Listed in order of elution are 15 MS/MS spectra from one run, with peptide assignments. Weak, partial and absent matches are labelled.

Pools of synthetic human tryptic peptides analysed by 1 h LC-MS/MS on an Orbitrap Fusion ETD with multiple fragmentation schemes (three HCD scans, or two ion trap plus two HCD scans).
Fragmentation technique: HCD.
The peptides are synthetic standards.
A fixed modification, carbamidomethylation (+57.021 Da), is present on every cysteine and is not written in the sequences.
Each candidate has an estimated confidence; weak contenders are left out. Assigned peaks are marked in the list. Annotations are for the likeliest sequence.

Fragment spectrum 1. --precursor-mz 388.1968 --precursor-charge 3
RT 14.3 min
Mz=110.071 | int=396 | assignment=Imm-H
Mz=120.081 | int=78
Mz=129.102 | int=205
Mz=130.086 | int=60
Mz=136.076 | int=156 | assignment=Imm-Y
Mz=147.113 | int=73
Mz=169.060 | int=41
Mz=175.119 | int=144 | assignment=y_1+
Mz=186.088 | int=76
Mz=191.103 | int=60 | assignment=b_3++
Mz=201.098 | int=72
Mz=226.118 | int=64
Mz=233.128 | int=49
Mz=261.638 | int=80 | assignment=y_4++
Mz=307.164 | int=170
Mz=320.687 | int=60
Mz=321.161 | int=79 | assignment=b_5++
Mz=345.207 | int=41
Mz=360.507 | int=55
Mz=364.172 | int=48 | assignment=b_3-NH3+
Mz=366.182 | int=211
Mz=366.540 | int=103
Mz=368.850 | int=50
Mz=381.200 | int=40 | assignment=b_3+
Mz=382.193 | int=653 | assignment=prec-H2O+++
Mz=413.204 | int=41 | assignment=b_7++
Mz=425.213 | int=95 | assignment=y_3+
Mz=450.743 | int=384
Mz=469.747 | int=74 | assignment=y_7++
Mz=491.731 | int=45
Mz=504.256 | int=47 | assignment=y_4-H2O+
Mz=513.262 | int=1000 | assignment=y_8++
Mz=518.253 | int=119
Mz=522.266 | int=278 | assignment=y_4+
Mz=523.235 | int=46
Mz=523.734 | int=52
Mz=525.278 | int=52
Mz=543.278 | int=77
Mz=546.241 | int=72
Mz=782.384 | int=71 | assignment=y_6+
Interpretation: HSRPYPSYR
Confidence in the match: very strong, 99%
Elemental formula: C52H75N17O14; Calculated monoisotopic mass: 1161.5679 Da; Bonds covered: 7 of 8; Measured neutral mass: 1161.569 Da; Residues the ladder does not order: P4-Y5

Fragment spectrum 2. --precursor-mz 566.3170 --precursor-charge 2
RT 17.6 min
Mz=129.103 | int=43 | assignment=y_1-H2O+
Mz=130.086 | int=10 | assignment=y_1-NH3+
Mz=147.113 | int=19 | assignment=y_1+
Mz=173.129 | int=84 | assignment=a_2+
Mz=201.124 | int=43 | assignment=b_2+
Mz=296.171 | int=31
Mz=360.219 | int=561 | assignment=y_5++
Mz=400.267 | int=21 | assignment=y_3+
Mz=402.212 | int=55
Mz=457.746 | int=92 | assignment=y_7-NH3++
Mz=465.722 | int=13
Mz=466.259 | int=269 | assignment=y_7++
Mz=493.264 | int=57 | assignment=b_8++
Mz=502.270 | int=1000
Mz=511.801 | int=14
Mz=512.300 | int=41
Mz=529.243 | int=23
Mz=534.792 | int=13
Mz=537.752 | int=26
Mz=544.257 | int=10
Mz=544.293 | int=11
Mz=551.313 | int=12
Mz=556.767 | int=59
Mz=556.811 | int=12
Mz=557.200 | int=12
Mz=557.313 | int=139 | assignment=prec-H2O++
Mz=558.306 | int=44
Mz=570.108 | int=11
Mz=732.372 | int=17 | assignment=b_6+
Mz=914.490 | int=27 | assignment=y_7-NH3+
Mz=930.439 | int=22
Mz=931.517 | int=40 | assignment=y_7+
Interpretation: SIPDYRPRK
Confidence in the match: strong, 95%
Elemental formula: C50H82N16O14; Calculated monoisotopic mass: 1130.6196 Da; Bonds covered: 4 of 8; Measured neutral mass: 1130.619 Da; Residues the ladder does not order: S1-I2, P3-D4, Y5-R6, P7-R8

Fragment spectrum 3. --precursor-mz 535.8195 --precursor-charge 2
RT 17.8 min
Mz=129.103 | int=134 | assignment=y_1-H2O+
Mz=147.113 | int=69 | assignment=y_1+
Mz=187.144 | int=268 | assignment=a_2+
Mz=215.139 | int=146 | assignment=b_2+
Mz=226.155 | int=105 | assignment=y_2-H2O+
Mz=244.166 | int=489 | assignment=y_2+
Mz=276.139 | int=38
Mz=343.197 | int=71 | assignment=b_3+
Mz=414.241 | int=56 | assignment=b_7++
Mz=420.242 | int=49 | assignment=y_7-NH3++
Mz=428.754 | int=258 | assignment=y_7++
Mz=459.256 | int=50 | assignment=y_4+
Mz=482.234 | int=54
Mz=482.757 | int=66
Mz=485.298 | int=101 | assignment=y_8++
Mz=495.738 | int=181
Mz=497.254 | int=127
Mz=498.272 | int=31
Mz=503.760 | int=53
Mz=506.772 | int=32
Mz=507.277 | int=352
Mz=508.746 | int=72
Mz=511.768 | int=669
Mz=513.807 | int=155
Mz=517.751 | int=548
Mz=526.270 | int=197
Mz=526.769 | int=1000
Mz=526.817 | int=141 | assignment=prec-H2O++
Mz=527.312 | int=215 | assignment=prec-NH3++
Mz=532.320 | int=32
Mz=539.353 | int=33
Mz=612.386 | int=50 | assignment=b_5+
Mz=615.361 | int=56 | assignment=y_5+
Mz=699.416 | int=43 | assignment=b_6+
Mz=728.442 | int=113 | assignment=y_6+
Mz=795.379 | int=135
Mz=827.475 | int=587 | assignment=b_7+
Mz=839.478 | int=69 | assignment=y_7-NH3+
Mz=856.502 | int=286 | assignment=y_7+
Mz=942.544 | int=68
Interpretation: TLQLRSQPK
Confidence in the match: very strong, 99%
Elemental formula: C46H83N15O14; Calculated monoisotopic mass: 1069.6244 Da; Bonds covered: 8 of 8; Measured neutral mass: 1069.624 Da; Residues the ladder does not order: none

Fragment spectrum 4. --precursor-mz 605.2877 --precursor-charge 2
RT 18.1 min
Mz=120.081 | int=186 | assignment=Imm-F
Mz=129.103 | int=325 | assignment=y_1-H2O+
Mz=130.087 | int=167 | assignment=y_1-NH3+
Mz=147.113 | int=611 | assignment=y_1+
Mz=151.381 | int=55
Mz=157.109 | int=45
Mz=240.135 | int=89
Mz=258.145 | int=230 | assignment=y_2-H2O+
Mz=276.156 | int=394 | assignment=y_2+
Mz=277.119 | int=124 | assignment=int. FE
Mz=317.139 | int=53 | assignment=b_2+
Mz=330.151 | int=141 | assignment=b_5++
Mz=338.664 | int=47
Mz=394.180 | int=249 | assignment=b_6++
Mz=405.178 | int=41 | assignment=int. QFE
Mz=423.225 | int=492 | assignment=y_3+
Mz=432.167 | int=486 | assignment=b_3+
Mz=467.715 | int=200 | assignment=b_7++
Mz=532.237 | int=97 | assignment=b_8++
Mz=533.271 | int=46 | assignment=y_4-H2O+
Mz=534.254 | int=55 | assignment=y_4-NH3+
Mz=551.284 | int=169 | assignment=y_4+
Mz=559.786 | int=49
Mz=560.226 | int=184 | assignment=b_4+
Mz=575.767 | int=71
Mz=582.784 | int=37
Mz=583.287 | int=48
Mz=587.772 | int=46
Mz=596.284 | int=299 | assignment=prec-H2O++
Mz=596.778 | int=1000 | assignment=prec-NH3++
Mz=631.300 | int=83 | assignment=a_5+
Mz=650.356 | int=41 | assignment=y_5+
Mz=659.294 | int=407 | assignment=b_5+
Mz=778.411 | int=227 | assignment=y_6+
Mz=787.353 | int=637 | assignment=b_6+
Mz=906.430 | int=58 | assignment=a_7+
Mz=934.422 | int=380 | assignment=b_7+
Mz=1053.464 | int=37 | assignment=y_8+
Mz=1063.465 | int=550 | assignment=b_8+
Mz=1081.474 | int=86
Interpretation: RCDQVQFEK
Confidence in the match: very strong, 99%
Elemental formula: C50H80N16O17S; Calculated monoisotopic mass: 1208.5608 Da; Bonds covered: 8 of 8; Measured neutral mass: 1208.561 Da; Residues the ladder does not order: none

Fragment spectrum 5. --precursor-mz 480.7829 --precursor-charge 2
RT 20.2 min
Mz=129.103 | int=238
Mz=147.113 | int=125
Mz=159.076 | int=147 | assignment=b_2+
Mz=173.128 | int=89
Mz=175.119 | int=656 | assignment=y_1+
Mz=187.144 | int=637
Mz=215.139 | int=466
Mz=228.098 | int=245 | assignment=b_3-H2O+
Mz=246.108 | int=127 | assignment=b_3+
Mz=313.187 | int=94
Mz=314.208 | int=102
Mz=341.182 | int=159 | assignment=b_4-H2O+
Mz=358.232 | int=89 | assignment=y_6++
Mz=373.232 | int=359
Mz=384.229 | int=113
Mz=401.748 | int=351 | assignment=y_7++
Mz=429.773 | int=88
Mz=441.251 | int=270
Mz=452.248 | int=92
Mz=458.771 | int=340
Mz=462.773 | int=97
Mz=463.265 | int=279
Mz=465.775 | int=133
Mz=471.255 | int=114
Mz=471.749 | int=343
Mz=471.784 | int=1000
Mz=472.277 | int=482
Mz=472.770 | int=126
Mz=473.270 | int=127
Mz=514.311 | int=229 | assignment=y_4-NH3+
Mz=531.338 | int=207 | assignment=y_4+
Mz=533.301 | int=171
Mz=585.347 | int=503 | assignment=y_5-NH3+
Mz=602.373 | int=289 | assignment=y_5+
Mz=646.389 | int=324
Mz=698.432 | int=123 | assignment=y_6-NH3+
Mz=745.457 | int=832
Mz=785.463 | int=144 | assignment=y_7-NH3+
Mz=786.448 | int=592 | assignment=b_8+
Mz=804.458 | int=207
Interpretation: GTSIASLRR
Confidence in the match: very strong, 99%
Elemental formula: C39H73N15O13; Calculated monoisotopic mass: 959.5512 Da; Bonds covered: 5 of 8; Measured neutral mass: 959.551 Da; Residues the ladder does not order: G1-T2, S6-R8

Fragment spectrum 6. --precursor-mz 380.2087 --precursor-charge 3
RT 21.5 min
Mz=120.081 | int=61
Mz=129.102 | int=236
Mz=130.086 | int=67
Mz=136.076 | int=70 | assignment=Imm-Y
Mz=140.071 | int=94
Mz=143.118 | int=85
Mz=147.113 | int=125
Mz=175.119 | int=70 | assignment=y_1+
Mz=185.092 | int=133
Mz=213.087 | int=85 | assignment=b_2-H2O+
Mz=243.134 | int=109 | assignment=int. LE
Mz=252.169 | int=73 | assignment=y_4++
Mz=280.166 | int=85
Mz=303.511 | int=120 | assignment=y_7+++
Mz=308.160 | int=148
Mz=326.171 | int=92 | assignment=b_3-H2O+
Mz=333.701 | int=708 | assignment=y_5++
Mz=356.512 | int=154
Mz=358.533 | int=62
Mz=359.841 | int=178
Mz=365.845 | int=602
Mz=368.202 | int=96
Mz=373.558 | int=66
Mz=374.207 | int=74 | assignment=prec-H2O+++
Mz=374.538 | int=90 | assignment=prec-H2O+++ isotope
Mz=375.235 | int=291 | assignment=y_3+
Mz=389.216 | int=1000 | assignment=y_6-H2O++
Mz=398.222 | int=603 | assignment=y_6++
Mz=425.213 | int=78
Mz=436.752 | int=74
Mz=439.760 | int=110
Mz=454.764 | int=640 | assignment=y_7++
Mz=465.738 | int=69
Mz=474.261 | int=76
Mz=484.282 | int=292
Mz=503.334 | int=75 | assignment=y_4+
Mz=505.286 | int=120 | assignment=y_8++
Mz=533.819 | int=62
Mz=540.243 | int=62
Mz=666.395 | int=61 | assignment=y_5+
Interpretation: ETLEYKTVR
Confidence in the match: very strong, 99%
Elemental formula: C50H83N13O17; Calculated monoisotopic mass: 1137.6030 Da; Bonds covered: 7 of 8; Measured neutral mass: 1137.604 Da; Residues the ladder does not order: T7-V8

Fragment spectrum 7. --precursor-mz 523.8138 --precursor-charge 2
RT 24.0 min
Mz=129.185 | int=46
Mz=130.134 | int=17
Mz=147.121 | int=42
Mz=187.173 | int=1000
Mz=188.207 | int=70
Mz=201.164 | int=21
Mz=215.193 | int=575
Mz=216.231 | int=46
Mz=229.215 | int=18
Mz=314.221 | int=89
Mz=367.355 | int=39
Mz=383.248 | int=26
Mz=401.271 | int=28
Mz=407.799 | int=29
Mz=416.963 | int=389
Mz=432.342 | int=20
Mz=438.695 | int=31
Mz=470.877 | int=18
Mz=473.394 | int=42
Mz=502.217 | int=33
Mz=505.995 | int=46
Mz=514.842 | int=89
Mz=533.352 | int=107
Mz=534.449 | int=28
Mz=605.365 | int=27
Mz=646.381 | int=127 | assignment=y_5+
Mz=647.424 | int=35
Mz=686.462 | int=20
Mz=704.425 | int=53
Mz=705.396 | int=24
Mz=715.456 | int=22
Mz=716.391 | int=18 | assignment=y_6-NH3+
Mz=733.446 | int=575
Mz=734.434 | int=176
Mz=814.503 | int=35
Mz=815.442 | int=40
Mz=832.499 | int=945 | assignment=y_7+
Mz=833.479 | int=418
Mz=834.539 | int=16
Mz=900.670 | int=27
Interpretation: TIVSLTREK
Confidence in the match: strong, 85%
Elemental formula: C45H83N13O15; Calculated monoisotopic mass: 1045.6132 Da; Bonds covered: 2 of 8; Measured neutral mass: 1045.613 Da; Residues the ladder does not order: T1-I2, V3-S4, L5-K9

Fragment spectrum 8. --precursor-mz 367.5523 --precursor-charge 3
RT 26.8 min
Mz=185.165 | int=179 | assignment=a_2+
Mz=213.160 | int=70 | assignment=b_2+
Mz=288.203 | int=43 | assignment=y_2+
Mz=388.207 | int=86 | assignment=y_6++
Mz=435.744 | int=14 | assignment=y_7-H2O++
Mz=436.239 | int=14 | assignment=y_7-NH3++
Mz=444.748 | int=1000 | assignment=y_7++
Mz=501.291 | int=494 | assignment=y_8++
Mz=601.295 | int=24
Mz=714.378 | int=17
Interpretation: VLISRDELR
Confidence in the match: very strong, 99%
Elemental formula: C47H85N15O15; Calculated monoisotopic mass: 1099.6350 Da; Bonds covered: 4 of 8; Measured neutral mass: 1099.635 Da; Residues the ladder does not order: S4-E7, L8-R9

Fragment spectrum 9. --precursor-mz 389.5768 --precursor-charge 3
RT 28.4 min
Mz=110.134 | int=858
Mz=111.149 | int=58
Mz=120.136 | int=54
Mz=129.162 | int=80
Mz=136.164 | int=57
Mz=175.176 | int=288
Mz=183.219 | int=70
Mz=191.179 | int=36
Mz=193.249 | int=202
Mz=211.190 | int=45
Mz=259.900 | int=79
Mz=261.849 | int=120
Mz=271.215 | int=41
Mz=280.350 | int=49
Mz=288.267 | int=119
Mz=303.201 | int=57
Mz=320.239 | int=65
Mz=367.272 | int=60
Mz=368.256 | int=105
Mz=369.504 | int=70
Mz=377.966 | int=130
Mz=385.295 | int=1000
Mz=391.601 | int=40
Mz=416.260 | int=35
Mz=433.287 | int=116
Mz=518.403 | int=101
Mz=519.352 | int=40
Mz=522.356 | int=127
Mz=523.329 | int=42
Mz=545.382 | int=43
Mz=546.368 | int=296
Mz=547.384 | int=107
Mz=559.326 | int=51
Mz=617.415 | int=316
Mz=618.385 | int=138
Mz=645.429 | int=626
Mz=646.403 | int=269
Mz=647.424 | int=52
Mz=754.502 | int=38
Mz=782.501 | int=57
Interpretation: YRLIVHPLR
Confidence in the match: weak, 60%
Measured neutral mass: 1165.709 Da

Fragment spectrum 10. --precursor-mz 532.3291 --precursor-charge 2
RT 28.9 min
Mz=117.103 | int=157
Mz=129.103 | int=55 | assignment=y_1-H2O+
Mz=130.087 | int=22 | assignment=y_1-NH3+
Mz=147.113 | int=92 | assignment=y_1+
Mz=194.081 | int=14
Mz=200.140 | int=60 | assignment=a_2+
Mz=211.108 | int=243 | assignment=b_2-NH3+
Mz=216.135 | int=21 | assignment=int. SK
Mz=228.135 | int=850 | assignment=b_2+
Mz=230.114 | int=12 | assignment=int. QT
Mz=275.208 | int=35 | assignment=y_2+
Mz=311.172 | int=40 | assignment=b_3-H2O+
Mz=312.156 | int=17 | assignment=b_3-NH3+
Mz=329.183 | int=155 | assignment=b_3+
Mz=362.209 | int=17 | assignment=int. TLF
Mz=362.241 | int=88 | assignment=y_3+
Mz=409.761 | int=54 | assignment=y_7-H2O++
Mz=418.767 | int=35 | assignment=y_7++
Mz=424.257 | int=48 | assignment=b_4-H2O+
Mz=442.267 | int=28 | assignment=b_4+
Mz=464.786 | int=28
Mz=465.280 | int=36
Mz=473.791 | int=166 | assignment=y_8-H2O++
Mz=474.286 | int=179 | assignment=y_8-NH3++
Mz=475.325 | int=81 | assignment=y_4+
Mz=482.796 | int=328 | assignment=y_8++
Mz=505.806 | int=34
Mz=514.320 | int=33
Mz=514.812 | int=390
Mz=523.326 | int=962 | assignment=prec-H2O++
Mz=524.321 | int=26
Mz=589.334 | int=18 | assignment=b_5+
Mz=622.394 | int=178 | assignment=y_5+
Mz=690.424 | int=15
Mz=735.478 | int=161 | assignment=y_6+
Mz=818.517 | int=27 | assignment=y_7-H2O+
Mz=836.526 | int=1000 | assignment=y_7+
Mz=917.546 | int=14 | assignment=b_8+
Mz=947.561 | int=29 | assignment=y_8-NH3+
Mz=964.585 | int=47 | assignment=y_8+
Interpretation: VQTLFLSKK
Confidence in the match: very strong, 99%
Elemental formula: C50H86N12O13; Calculated monoisotopic mass: 1062.6437 Da; Bonds covered: 8 of 8; Measured neutral mass: 1062.644 Da; Residues the ladder does not order: none

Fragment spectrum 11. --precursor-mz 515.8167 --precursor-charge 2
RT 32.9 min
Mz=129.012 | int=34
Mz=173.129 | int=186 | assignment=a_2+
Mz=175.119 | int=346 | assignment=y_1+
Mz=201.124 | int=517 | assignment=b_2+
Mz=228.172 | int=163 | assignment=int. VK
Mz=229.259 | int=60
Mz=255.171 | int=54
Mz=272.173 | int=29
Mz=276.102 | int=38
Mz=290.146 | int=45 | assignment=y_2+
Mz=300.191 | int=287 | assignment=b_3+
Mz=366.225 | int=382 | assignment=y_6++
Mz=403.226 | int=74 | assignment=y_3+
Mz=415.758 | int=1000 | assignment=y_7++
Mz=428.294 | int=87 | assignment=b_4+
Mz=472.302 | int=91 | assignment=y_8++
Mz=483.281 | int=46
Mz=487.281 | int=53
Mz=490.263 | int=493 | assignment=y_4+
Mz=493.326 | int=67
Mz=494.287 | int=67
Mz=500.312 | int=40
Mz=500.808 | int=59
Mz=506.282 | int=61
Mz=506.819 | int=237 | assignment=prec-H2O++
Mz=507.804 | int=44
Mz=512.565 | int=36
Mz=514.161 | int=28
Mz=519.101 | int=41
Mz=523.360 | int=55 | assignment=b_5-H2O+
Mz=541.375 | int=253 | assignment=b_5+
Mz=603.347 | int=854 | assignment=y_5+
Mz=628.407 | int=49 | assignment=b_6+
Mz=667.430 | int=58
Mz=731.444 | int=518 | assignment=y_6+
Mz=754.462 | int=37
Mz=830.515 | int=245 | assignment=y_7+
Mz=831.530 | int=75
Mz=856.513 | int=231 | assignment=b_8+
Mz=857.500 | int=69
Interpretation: SLVKLSLDR
Confidence in the match: very strong, 99%
Elemental formula: C45H83N13O14; Calculated monoisotopic mass: 1029.6182 Da; Bonds covered: 8 of 8; Measured neutral mass: 1029.619 Da; Residues the ladder does not order: none

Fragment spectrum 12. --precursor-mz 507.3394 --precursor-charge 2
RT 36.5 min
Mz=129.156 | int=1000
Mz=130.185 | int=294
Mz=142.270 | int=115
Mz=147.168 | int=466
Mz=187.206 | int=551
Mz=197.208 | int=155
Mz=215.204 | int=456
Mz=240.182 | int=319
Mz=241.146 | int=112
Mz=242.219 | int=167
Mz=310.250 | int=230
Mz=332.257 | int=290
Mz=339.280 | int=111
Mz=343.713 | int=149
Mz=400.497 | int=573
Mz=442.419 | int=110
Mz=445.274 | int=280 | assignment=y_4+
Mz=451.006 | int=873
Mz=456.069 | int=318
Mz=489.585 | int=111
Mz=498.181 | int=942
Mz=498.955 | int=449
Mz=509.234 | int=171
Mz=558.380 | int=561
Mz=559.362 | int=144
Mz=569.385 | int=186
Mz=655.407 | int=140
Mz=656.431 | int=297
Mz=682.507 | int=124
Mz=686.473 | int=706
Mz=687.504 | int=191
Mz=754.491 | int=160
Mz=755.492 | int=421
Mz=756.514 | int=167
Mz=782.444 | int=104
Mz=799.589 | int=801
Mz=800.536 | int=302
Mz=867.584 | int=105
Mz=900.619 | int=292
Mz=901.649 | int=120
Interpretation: LTLKLLGQK
Confidence in the match: weak, 60%
Measured neutral mass: 1012.664 Da

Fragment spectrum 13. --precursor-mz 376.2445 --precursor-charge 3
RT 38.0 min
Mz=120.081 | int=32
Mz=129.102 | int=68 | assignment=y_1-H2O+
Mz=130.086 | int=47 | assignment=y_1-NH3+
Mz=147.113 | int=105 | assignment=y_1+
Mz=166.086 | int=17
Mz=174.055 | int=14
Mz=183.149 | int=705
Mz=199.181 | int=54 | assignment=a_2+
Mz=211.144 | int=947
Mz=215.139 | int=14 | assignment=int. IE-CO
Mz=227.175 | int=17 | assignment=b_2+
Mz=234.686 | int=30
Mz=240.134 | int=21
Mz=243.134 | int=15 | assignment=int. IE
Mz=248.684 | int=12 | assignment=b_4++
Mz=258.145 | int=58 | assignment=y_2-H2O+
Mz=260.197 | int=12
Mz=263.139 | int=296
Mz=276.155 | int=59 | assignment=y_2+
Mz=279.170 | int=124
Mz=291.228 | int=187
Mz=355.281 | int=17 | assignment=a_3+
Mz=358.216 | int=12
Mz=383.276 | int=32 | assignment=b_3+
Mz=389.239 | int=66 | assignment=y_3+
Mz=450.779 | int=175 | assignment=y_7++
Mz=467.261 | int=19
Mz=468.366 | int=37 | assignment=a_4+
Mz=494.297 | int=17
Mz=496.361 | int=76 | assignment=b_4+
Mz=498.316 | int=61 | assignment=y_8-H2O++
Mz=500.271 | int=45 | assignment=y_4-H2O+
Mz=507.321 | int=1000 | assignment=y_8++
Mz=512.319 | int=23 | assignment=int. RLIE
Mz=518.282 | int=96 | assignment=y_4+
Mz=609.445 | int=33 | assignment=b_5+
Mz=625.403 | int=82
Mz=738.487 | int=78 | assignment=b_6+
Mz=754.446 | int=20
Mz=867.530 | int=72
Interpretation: ILRLIEIEK
Confidence in the match: very strong, 99%
Elemental formula: C52H95N13O14; Calculated monoisotopic mass: 1125.7121 Da; Bonds covered: 8 of 8; Measured neutral mass: 1125.712 Da; Residues the ladder does not order: none

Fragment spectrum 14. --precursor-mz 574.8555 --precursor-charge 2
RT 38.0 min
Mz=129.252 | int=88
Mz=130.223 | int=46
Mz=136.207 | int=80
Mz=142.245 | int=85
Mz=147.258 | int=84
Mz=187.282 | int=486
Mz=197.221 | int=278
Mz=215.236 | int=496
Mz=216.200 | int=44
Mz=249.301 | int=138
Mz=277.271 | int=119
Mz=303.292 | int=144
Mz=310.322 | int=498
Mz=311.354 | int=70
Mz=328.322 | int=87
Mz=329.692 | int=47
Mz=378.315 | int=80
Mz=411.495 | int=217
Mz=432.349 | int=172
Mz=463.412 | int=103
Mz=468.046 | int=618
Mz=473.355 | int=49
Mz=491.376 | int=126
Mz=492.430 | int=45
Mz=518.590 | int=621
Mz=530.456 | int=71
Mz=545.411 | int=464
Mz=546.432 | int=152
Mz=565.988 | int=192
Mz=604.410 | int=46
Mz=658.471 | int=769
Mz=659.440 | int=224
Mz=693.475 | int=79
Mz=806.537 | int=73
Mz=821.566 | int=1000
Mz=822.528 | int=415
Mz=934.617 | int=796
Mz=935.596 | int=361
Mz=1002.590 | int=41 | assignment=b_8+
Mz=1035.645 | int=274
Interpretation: ITLYLIERK
Confidence in the match: weak, 60%
Measured neutral mass: 1147.696 Da

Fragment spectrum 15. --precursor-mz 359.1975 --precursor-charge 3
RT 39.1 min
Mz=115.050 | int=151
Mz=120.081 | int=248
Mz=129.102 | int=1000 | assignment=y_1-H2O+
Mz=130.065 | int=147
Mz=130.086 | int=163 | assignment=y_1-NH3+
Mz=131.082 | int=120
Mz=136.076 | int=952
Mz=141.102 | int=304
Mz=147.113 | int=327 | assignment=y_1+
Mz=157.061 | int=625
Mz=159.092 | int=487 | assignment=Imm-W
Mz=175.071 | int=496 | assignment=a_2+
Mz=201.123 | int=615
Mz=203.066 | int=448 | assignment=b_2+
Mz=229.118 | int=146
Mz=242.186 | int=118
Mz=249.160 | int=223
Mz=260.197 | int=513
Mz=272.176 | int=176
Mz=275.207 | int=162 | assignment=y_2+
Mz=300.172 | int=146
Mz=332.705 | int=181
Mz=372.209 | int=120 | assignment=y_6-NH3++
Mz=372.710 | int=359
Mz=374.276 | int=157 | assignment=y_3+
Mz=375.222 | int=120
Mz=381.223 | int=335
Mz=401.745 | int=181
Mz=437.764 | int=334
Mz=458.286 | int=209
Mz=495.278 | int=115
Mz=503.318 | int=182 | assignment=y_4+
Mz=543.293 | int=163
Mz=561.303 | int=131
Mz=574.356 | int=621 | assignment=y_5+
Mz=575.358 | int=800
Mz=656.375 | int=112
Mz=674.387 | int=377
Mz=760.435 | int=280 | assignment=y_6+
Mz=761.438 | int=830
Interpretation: SDIWAEVKK
Confidence in the match: very strong, 99%
Elemental formula: C49H78N12O15; Calculated monoisotopic mass: 1074.5710 Da; Bonds covered: 7 of 8; Measured neutral mass: 1074.571 Da; Residues the ladder does not order: S1-D2